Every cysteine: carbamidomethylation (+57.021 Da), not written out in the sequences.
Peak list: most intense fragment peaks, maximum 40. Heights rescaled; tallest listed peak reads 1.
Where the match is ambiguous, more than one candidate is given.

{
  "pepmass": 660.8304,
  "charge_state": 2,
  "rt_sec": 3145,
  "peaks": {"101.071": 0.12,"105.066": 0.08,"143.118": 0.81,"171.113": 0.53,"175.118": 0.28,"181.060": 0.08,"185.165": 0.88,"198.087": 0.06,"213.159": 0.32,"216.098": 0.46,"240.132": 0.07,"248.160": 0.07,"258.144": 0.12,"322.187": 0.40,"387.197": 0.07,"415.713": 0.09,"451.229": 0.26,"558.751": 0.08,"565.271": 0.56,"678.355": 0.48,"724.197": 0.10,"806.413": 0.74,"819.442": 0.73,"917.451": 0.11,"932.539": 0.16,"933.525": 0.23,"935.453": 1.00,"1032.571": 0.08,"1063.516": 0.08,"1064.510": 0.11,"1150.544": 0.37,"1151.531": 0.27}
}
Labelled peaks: 101.07 (Imm-Q) | 143.12 (a2) | 171.11 (b2) | 175.12 (y1) | 198.09 (internal SQ-H2O) | 216.10 (internal SQ) | 240.13 (b3-H2O) | 258.14 (b3) | 322.19 (y2) | 451.23 (y3) | 565.27 (y4) | 678.36 (y5) | 806.41 (y6) | 917.45 (y7-H2O) | 935.45 (y7) | 1063.52 (y8) | 1064.51 (y8 isotope) | 1150.54 (y9)
Candidates, best first: {"GLSQEQLNEFR": 0.99}
Formula: C56H89N17O20 | Calculated monoisotopic mass: 1319.6470 Da | Matched intensity: 67% | Cleavages seen: 9 of 10 | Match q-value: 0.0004 | Protein match: Alpha-actinin-3 (Actn3, O88990) | Taxon: Mus musculus | Precursor neutral mass: 1319.646 Da | Residues whose order the peaks leave open: G1-L2

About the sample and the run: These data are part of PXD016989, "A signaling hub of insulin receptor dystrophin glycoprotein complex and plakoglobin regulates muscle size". Material from Mus musculus was analysed. Recorded for this sample: extract: anion exchange (Resource Q) protein complex fraction, SDS-PAGE lane in-gel digest. The digesting enzyme was trypsin. Instrument = Q Exactive; fragmentation = HCD.